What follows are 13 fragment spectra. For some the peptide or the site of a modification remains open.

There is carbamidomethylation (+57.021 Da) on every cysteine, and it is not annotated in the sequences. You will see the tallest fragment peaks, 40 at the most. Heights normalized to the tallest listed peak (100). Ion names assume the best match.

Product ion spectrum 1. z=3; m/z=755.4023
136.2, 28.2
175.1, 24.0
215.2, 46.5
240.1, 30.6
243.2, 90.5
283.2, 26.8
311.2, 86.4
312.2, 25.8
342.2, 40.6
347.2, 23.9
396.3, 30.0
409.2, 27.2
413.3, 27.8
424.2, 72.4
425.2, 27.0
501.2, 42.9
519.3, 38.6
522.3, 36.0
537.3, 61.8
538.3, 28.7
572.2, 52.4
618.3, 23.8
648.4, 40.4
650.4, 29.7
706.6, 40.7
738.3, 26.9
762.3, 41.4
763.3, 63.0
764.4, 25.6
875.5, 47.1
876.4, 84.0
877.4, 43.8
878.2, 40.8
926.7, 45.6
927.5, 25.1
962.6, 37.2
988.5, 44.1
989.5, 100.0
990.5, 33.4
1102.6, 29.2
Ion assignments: nothing assigned
Plausible peptides: no confident match

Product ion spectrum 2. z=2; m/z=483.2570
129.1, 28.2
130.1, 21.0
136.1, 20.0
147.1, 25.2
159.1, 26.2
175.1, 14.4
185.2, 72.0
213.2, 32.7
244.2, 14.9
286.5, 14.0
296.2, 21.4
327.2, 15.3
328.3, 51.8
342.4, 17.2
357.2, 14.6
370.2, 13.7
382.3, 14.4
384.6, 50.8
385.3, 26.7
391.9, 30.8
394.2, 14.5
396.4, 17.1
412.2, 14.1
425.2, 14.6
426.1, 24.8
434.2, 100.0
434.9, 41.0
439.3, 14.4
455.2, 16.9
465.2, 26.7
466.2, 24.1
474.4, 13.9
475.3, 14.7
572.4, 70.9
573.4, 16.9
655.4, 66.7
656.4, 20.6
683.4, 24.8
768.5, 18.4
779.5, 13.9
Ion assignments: y1-H2O = 129.1; y1 = 147.1; a2 = 185.2; b2 = 213.2; y7-H3PO4++ = 328.3; prec-H3PO4++ = 434.2; prec-H2O++ = 474.4; y7-H3PO4 = 655.4; y8-H3PO4 = 768.5
Plausible peptides:
1. VLPGIAS[Phospho]TK (65%)
2. VLPGIAST[Phospho]K (25%)
The doubt is over which residue is modified.

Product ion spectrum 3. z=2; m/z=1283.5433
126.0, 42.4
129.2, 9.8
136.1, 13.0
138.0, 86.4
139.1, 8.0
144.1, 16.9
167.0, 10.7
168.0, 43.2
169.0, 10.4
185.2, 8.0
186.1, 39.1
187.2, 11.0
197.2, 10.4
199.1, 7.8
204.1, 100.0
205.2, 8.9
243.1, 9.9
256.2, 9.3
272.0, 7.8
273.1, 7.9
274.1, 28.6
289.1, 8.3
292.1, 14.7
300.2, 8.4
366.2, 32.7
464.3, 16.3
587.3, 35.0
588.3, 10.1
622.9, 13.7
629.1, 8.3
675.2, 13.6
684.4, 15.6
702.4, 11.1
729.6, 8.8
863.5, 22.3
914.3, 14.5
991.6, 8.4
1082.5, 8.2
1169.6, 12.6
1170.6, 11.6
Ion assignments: nothing assigned
Plausible peptides: unknown

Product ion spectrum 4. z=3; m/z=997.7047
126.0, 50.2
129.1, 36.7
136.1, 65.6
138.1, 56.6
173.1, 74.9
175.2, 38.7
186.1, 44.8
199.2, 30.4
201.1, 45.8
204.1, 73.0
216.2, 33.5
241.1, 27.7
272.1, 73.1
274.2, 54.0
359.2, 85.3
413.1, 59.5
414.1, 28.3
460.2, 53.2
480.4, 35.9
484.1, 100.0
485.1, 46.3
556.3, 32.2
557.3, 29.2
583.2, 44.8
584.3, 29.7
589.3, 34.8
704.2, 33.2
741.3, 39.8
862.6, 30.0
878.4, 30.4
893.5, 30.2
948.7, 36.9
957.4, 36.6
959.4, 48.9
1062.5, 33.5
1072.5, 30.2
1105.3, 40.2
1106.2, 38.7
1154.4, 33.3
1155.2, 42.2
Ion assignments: nothing assigned
Plausible peptides: no peptide assigned

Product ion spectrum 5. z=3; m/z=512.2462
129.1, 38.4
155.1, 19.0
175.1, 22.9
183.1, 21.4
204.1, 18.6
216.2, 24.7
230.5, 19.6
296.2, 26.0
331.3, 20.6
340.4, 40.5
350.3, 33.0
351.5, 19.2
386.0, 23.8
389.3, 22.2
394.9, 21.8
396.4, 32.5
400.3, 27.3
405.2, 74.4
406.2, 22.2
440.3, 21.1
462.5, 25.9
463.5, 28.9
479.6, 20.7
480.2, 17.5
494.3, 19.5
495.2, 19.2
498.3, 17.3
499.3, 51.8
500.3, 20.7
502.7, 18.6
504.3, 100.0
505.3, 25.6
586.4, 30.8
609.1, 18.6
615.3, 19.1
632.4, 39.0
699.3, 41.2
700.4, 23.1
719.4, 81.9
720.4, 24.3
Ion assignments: y1 = 175.1; b6-H2O++ = 350.3; y3 = 405.2; y3 M+1 = 406.2; y4 = 504.3; y4 M+1 = 505.3; y5-NH3 = 615.3; y5 = 632.4; b6-H2O = 699.3; b6-H2O M+1 = 700.4; y6 = 719.4; y6 M+1 = 720.4
Plausible peptides:
1. ITHS[Phospho]PTVSQVTER (70%)
2. ITHSPT[Phospho]VSQVTER (10%)
3. IT[Phospho]HSPTVSQVTER (10%)
The doubt is over which residue is modified.

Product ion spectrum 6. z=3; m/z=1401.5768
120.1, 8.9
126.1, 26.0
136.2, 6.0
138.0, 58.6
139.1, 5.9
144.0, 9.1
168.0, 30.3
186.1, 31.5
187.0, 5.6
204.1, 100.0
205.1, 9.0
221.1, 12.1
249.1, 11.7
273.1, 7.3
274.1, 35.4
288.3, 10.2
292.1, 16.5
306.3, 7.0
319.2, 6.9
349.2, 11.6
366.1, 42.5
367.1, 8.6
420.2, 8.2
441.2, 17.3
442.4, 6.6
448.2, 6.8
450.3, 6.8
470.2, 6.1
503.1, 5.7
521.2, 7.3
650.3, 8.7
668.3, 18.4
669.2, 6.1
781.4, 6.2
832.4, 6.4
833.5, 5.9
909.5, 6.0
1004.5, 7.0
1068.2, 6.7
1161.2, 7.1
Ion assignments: nothing assigned
Plausible peptides: no peptide assigned

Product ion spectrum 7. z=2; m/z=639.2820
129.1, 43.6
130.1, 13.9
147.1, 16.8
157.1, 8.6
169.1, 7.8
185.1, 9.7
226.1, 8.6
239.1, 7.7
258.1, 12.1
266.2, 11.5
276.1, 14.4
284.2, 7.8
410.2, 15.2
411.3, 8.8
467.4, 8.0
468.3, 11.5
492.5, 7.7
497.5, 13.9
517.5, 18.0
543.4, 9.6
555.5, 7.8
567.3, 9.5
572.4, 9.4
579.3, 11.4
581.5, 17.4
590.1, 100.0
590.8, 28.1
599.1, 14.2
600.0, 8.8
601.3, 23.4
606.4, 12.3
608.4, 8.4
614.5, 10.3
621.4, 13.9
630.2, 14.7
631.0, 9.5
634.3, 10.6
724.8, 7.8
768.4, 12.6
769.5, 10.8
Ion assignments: nothing assigned
Plausible peptides: none found

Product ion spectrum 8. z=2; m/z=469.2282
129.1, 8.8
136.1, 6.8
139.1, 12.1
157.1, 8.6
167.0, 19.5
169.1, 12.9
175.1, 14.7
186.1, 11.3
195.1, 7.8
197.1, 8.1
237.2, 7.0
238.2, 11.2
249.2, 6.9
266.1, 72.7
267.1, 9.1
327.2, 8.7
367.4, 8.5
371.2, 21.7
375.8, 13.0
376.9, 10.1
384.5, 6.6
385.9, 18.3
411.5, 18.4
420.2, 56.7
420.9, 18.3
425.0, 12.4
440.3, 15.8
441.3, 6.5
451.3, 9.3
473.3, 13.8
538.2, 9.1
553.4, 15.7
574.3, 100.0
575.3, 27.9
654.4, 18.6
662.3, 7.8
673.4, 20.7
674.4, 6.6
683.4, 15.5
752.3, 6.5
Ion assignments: y1-H2O = 157.1; b2-H3PO4 = 167.0; y1 = 175.1; b3-H3PO4 = 266.1; y7++ = 385.9; prec-H3PO4++ = 420.2; y4 = 473.3; y5 = 574.3; y5 M+1 = 575.3; y6 = 673.4; y7-H2O = 752.3
Plausible peptides:
1. S[Phospho]PVTNIAR (99%)

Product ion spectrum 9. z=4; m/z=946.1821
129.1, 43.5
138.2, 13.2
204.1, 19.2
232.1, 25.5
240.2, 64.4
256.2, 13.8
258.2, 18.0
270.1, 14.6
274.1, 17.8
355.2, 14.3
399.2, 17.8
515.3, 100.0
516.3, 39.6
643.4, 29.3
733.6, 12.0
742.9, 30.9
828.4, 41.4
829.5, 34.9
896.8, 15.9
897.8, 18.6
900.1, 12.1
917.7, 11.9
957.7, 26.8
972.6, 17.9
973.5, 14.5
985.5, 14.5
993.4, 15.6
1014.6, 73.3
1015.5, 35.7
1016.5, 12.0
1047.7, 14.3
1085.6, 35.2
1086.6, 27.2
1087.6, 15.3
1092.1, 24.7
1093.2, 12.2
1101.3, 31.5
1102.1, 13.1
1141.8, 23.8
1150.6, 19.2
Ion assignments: nothing assigned
Plausible peptides: unknown

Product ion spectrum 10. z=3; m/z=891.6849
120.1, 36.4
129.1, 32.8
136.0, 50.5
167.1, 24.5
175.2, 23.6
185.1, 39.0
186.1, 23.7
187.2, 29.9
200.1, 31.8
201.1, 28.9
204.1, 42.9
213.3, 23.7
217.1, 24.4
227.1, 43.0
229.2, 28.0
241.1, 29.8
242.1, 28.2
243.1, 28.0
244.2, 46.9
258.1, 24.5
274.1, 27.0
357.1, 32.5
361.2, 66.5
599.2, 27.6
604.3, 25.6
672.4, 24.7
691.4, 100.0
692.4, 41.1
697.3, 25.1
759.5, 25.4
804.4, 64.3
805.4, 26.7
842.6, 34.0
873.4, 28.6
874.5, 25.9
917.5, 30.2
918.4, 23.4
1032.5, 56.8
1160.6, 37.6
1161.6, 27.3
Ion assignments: nothing assigned
Plausible peptides: no peptide assigned

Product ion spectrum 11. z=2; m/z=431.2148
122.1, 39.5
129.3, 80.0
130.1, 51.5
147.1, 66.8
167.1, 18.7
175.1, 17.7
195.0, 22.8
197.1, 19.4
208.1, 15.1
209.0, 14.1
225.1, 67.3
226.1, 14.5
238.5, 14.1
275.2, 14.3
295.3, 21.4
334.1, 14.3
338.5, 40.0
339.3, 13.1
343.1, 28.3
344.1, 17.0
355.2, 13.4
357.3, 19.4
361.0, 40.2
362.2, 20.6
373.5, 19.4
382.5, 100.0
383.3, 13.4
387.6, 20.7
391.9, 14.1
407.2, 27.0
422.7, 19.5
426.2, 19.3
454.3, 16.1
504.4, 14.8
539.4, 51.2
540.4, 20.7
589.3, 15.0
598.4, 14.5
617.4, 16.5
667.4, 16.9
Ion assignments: nothing assigned
Plausible peptides: unidentified

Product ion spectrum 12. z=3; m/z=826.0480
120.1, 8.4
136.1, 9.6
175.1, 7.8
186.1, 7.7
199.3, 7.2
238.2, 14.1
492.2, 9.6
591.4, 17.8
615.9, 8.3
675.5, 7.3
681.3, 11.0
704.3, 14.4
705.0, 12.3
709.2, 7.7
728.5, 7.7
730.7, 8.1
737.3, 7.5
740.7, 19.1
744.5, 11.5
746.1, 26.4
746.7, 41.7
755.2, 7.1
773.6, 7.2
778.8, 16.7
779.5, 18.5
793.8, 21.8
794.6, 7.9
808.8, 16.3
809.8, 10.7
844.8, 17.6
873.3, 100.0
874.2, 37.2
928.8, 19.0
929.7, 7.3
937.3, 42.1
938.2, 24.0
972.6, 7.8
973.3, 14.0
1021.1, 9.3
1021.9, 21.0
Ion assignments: F immonium = 120.1; y1 = 175.1; y5 = 591.4; y11++ = 615.9; y20+++ = 681.3; a6 or y21-H3PO4+++ = 704.3; y13++ = 709.2; y14++ = 744.5; prec-H3PO4+++ = 793.8; y15++ = 808.8; y16++ = 844.8; y17++ = 873.3; y18++ = 937.3; y19++ = 972.6; y20++ = 1021.1
Plausible peptides:
1. TS[Phospho]S[Phospho]PAQGAEASVSALRPDLGFVR (55%)
2. T[Phospho]SS[Phospho]PAQGAEASVSALRPDLGFVR (35%)
3. T[Phospho]S[Phospho]SPAQGAEASVSALRPDLGFVR (10%)
The doubt is over which residue is modified.

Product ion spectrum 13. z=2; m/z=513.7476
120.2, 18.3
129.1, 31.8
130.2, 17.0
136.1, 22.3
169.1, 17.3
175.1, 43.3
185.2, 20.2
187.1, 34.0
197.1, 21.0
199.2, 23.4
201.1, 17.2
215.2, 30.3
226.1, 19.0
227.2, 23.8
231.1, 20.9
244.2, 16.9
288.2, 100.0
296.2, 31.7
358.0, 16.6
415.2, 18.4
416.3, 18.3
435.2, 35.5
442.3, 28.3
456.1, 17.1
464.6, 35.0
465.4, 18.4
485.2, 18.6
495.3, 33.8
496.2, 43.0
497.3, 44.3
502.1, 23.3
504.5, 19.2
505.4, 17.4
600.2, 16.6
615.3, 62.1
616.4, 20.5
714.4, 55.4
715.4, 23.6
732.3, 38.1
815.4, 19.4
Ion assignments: y1 = 175.1; a2 = 187.1; b2-H2O = 197.1; b2 = 215.2; y2 = 288.2; prec-H3PO4++ = 464.6; y6-H3PO4 = 714.4; y6-H3PO4 M+1 = 715.4; y7-H3PO4 = 815.4
Plausible peptides:
1. ITS[Phospho]EVELR (60%)
2. IT[Phospho]SEVELR (40%)
The doubt is over which residue is modified.

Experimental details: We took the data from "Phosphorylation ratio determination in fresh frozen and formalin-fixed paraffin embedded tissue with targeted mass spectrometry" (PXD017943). Species sampled: Homo sapiens. Instrument of acquisition: Orbitrap Fusion Lumos. Fragment masses are of low resolution, good to about 0.5 m/z.